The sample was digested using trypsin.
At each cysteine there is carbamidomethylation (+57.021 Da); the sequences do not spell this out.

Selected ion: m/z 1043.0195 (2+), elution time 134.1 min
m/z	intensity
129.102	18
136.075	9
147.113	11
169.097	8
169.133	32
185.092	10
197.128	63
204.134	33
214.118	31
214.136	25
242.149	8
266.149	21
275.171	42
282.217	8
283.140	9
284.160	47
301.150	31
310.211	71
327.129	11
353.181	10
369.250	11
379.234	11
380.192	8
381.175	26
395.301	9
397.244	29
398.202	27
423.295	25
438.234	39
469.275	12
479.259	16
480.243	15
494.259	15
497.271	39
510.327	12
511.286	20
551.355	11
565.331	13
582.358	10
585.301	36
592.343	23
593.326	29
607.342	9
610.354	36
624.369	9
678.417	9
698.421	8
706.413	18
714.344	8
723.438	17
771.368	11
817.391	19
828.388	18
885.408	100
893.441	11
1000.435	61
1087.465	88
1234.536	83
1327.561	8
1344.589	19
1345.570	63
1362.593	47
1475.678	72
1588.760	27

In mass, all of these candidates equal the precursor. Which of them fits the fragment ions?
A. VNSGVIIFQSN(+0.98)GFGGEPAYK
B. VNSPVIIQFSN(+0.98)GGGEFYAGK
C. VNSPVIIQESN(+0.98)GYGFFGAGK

B - VNSPVIIQFSN(+0.98)GGGEFYAGK. Per candidate, the matched b and y ions number 3 for A, 21 for B and 14 for C.

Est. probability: 98%
Fragment annotation: 129.102 y1-18; 136.075 immonium Y; 147.113 y1; 169.133 internal-PV-28; 185.092 internal-SP; 197.128 internal-PV; 204.134 y2; 214.118 b2; 242.149 internal-IQ; 266.149 internal-SPV-18; 275.171 y3; 283.140 b3-18; 284.160 internal-SPV; 301.150 b3; 310.211 internal-PVI; 380.192 b4-18; 381.175 b4-17; 397.244 internal-SPVI; 398.202 b4; 423.295 internal-PVII; 438.234 y4; 469.275 a5; 479.259 b5-18; 480.243 b5-17; 497.271 b5; 551.355 internal-PVIIQ; 582.358 a6; 585.301 y5; 592.343 b6-18; 593.326 b6-17; 610.354 b6; 698.421 internal-PVIIQF; 706.413 b7-17; 714.344 y6; 723.438 b7; 771.368 y7; 828.388 y8; 885.408 y9; 1000.435 y10; 1087.465 y11; 1234.536 y12; 1344.589 y13-18; 1345.570 y13-17; 1362.593 y13; 1475.678 y14; 1588.760 y15